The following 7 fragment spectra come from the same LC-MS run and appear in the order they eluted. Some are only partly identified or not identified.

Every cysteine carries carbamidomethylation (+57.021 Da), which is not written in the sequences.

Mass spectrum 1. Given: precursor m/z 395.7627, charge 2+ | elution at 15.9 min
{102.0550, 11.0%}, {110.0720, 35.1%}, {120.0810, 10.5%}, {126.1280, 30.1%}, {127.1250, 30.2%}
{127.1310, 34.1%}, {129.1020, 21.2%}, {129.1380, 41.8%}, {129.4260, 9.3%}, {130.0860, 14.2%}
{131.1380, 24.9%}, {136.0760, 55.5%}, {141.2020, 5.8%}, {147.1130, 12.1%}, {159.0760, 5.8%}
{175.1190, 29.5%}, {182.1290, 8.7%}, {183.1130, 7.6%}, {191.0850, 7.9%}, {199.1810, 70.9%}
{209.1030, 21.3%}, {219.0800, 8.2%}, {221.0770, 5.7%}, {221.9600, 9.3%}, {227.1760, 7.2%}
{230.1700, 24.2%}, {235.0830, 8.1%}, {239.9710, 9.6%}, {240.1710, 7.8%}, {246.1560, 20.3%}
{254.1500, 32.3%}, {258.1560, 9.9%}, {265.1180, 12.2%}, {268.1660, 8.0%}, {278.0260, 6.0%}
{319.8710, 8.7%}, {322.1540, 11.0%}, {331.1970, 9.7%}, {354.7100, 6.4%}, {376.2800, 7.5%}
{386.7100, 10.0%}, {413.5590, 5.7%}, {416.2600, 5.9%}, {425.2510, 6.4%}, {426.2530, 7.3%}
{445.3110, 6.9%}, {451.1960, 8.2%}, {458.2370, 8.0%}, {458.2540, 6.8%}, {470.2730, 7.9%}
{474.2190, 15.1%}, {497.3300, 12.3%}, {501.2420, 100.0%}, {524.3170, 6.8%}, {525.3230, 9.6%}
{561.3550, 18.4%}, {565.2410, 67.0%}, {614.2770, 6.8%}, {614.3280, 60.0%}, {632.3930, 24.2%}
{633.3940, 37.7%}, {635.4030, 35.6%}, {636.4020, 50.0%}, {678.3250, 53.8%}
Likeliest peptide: no reliable match

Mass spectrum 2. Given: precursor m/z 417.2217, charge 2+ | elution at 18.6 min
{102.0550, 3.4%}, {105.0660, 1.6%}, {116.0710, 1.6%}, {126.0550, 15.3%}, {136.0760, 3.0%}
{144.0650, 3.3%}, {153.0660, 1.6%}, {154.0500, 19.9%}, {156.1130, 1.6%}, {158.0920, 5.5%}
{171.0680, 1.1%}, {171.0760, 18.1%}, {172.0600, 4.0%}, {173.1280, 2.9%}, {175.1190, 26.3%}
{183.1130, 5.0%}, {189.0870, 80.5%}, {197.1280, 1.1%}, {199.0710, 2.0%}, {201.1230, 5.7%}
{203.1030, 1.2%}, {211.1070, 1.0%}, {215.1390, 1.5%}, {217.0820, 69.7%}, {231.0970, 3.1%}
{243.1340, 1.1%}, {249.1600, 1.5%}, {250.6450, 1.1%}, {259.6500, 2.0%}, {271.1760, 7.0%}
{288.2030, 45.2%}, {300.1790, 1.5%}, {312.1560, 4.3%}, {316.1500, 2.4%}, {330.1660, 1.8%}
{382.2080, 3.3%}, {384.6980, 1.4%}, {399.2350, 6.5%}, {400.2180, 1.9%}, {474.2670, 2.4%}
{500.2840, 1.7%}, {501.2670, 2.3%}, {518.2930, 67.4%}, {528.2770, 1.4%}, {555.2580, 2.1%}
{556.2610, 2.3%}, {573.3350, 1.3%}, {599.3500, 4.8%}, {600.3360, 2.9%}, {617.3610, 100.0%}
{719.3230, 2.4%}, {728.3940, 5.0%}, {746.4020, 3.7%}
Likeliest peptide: SEVTELR
ID confidence: 80%
Other contenders: something unlisted [20%]
Marked peaks: 102.06 immonium E | 158.09 y1-NH3 | 173.13 int(VT-CO) | 175.12 y1 | 183.11 int(VT-H2O) | 189.09 a2 | 199.07 b2-H2O | 201.12 int(VT) | 203.10 int(TE-CO) | 215.14 int(EL-CO) | 217.08 b2 | 231.10 int(TE) | 243.13 int(EL) | 250.65 y4-H2O^2+ | 259.65 y4^2+ | 271.18 y2-NH3 | 288.20 y2 | 300.18 y5-H2O^2+ | 312.16 int(EVT-H2O) | 316.15 b3 | 330.17 int(EVT) | 399.24 y3-H2O | 400.22 y3-NH3 | 500.28 y4-H2O | 501.27 y4-NH3 | 518.29 y4 | 599.35 y5-H2O | 600.34 y5-NH3 | 617.36 y5 | 728.39 y6-H2O | 746.40 y6

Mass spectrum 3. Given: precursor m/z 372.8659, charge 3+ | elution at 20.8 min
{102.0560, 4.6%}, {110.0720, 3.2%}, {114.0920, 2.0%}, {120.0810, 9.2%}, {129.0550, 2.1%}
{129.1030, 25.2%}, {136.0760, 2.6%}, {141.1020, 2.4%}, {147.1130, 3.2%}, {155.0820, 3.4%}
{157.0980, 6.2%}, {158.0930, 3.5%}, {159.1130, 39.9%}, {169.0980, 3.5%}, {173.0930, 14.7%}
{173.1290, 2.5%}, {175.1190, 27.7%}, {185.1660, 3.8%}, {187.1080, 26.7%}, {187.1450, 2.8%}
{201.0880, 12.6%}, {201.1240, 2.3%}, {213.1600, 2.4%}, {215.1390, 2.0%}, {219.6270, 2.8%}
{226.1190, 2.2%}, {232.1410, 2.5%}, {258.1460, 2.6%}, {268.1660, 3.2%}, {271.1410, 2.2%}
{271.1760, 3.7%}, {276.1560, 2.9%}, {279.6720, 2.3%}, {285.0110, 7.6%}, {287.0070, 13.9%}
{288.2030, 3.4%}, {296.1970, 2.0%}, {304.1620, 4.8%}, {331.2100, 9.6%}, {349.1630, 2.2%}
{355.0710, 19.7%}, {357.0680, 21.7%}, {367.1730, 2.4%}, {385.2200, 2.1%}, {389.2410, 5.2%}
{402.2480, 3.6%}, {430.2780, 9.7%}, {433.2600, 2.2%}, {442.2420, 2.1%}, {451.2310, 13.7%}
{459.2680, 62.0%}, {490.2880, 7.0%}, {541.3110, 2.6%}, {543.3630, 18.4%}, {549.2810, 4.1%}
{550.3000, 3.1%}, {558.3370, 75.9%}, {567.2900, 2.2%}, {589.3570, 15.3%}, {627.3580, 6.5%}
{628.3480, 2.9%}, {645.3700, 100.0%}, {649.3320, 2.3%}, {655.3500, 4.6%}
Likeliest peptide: AGHTVTVFER
ID confidence: 75%
Other contenders: something unlisted [25%]
Marked peaks: 102.06 immonium E | 110.07 immonium H | 120.08 immonium F | 158.09 y1-NH3 | 175.12 y1 | 226.12 y3^2+ | 304.16 y2 | 349.16 b4-H2O | 367.17 b4 | 451.23 y3 | 549.28 b6-H2O | 550.30 y4 | 567.29 b6

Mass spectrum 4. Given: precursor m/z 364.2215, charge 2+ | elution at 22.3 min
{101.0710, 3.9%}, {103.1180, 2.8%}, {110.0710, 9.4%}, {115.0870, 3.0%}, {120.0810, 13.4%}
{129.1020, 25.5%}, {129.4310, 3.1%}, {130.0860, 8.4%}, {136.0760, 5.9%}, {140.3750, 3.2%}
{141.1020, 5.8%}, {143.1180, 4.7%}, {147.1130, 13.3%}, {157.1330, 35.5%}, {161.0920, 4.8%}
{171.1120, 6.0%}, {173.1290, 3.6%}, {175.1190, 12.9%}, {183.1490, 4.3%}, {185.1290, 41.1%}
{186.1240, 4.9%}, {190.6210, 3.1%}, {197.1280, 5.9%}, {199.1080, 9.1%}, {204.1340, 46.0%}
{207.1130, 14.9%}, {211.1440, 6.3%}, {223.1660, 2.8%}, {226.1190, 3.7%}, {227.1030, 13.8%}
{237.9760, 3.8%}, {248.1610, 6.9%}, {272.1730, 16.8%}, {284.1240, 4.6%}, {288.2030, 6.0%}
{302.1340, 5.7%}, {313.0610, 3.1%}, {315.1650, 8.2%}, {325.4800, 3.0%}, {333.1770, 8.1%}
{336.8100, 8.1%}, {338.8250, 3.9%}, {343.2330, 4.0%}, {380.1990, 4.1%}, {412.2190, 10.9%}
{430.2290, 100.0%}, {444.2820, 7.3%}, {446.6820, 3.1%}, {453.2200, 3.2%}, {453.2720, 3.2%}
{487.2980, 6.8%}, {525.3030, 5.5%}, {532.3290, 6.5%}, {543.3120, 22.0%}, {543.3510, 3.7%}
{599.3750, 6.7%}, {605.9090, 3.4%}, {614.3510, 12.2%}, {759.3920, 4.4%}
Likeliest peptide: LAIPEGK
ID confidence: 98%
Other contenders: none found
Molecular formula: C33H58N8O10
Monoisotopic mass: 726.4276 Da
Precursor error: +1.2 ppm
Matched intensity: 63%
Marked peaks: 129.10 y1-H2O | 130.09 y1-NH3 | 147.11 y1 | 157.13 a2 | 183.15 int(IP-CO) | 185.13 b2 | 186.12 y2-H2O | 199.11 int(PE-CO) | 204.13 y2 | 211.14 int(IP) | 227.10 int(PE) | 284.12 int(PEG) | 315.17 y3-H2O | 333.18 y3 | 412.22 y4-H2O | 430.23 y4 | 525.30 y5-H2O | 543.31 y5 | 614.35 y6

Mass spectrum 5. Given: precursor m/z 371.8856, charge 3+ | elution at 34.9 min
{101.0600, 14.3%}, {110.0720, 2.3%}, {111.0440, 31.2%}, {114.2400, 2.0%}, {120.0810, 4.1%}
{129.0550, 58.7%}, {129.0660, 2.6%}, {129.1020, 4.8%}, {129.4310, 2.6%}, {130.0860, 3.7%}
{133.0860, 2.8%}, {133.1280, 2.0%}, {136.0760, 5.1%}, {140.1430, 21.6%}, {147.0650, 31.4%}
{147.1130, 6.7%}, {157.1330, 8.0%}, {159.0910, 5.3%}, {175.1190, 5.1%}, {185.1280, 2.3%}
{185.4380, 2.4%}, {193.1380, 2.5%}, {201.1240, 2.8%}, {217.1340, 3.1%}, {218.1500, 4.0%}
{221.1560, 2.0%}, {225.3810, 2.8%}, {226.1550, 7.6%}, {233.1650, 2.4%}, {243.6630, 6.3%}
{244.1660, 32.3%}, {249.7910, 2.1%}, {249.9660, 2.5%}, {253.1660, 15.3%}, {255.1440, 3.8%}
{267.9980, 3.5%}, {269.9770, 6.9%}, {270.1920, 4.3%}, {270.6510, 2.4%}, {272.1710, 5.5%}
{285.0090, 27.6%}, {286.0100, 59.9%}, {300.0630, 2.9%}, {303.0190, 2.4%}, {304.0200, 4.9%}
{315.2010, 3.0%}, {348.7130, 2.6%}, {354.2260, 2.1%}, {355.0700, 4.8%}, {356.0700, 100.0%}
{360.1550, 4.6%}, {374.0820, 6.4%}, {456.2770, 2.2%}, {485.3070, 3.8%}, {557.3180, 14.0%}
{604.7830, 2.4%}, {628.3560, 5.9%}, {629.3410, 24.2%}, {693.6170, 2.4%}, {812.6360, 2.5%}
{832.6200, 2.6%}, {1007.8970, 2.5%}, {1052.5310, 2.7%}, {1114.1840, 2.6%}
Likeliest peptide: LRPFDLGAPK
ID confidence: 90%
Other contenders: none found
Molecular formula: C52H84N14O13
Monoisotopic mass: 1112.6342 Da
Precursor error: +0.7 ppm
Matched intensity: 19%
Marked peaks: 120.08 immonium F | 129.10 y1-H2O | 130.09 y1-NH3 | 147.11 y1 | 175.12 b3-H2O^2+ | 226.16 y2-H2O | 244.17 y2 | 253.17 b2-NH3 | 270.19 b2 | 315.20 y3 | 485.31 y5 | 629.34 b5

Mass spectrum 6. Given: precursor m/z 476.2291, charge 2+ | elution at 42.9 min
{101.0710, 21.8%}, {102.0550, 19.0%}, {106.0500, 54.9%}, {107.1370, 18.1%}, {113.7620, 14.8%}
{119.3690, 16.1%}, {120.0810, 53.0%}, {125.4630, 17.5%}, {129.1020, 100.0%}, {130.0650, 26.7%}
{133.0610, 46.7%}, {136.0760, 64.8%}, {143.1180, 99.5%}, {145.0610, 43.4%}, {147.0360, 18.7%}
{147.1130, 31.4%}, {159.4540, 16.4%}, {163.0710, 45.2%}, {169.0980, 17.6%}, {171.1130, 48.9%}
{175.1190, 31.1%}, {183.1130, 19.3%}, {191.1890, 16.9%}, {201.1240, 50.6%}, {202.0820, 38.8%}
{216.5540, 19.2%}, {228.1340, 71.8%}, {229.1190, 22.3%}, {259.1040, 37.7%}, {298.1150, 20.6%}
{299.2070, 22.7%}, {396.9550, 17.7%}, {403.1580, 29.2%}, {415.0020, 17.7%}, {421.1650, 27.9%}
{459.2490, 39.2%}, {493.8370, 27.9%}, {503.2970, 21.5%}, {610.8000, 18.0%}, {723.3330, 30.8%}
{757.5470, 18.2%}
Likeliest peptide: no confident match

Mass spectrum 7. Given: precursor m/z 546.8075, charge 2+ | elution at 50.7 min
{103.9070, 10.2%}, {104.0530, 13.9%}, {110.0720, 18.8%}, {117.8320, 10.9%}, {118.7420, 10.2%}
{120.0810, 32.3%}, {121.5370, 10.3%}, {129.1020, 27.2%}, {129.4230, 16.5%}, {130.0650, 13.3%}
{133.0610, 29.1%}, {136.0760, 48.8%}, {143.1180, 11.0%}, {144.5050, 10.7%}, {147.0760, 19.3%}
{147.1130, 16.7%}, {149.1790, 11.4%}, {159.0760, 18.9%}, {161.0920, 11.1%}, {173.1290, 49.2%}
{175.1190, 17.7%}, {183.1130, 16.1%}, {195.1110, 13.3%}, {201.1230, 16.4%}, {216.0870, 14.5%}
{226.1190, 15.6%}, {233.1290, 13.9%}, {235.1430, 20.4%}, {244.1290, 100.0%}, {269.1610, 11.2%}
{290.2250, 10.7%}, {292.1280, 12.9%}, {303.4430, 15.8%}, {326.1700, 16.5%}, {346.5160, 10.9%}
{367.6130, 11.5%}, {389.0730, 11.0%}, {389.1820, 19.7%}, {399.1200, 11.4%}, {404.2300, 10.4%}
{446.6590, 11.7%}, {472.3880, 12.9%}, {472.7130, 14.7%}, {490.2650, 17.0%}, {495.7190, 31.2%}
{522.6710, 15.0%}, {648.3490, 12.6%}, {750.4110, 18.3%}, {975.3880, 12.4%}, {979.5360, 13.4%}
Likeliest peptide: unassigned

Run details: Organisms in this study: Homo sapiens and Mycobacterium tuberculosis H37Rv. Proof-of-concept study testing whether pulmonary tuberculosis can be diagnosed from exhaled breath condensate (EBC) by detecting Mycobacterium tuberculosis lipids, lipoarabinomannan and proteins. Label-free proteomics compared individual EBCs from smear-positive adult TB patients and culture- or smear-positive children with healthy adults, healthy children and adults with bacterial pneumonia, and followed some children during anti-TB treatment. Conditions of this sample: material: exhaled breath condensate; extract: total protein, trypsin digest. Protein digestion was performed with trypsin. Mass spectrometer: Q Exactive HF-X.